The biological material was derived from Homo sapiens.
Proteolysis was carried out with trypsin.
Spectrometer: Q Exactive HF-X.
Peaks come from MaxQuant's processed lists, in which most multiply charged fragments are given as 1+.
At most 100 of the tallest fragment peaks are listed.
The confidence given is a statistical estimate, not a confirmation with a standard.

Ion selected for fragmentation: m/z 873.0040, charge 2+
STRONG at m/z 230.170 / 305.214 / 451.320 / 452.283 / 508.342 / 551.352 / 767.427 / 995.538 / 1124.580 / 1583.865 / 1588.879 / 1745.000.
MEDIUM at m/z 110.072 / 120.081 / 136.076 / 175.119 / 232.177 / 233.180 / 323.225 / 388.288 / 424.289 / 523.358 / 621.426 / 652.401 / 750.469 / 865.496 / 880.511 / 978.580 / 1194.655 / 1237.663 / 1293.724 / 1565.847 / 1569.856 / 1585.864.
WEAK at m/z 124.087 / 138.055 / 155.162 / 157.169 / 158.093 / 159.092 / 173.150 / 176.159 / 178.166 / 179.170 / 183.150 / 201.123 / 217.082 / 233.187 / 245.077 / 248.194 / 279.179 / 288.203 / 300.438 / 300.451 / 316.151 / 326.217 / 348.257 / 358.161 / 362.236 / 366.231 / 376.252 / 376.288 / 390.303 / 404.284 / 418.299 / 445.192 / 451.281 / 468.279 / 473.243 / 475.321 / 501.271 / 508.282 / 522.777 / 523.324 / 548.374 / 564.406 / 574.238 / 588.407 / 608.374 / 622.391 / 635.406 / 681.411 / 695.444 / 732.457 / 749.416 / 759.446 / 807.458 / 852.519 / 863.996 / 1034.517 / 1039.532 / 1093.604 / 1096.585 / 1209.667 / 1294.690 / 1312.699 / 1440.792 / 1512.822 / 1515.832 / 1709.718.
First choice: [+304.2071]-FVTDIDELGK[+304.2071] (confidence 99%)
Modifications: a TMTpro tag on the N-terminus and a TMTpro tag on K10
Theoretical neutral mass: 1743.9904 Da
Precursor mass error: +1.7 ppm
Explained intensity: 61%
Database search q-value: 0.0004
Source protein: Cyclin-dependent kinase 6 (CDK6, Q00534)
Residues: 265-274
Measured neutral mass: 1743.993 Da
Peak assignments: [(451.32, "y1 +K[+304.2071]"), (508.34, "y2 +G"), (621.43, "y3 +L"), (750.47, "y4 +E"), (865.50, "y5 +D"), (978.58, "y6 +I"), (1093.60, "y7 +D"), (1194.66, "y8 +T"), (1293.72, "y9 +V"), (452.28, "b1 +[+304.2071]-F"), (551.35, "b2 +V"), (652.40, "b3 +T"), (767.43, "b4 +D"), (880.51, "b5 +I"), (995.54, "b6 +D"), (1124.58, "b7 +E"), (1237.66, "b8 +L"), (1294.69, "b9 +G"), (732.46, "y4-H2O"), (749.42, "b4-H2O"), (424.29, "a1"), (523.36, "a2"), (852.52, "a5"), (1096.59, "a7"), (1209.67, "a8"), (864.00, "precursor-H2O^2"), (1745.00, "precursor"), (201.12, "internal-VT"), (217.08, "internal-TD"), (245.08, "internal-DE"), (316.15, "internal-VTD"), (358.16, "internal-IDE"), (445.19, "internal-TDID"), (120.08, "immonium F"), (305.21, "whole tag")]